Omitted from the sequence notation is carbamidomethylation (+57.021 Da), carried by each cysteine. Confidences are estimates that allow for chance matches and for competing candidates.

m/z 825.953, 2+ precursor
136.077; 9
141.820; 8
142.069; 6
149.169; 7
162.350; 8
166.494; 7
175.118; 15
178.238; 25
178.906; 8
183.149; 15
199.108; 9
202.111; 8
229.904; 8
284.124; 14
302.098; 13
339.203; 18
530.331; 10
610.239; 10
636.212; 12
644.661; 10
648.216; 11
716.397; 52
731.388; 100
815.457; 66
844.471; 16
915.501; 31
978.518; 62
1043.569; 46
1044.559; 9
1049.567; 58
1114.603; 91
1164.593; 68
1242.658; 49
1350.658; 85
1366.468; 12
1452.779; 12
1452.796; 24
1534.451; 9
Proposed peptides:
1) PTPIQAQAIPAIMSGR: 0.99
Formula: C72H123N21O21S | Theoretical neutral mass: 1649.8923 Da | Explained intensity: 39% | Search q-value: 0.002
Fragment assignments: 731.388: y7; 1114.603: y11; 1242.658: y12; 1043.569: y10; 915.501: y9; 1452.796: y14; 339.203: int PIQ; 844.471: y8; 175.118: y1; 199.108: b2

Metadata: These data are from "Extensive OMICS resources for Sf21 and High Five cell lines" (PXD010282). The study's record names Spodoptera frugiperda and Trichoplusia ni. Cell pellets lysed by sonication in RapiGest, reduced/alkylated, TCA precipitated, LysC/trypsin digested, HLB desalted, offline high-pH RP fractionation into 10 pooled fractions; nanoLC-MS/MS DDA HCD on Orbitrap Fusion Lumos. The sample: strain: High Five; material: cells; extract: tryptic peptides, high pH reversed-phase prefractionated; method: MaxQuant Andromeda peak list, HCD FTMS. Proteins were digested with trypsin. Fragment m/z values are singly charged equivalents where a charge could be assigned, and as recorded otherwise.